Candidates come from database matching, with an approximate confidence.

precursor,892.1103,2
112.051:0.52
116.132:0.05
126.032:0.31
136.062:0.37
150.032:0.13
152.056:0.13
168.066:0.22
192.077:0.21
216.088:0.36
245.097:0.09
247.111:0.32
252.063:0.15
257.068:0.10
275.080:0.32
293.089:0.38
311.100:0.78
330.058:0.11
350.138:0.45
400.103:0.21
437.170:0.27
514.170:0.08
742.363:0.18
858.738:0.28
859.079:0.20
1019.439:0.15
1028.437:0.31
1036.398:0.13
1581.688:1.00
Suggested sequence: no peptide assigned
Observed mass: 1782.206 Da

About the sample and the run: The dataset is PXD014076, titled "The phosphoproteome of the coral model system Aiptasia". Sample species: Exaiptasia diaphana. Experimental condition: material: whole anemones; extract: TiO2 phosphopeptide enrichment after high pH fractionation. Proteins were subjected to digestion with trypsin. Peaks come from MaxQuant's processed lists, in which most multiply charged fragments are given as 1+.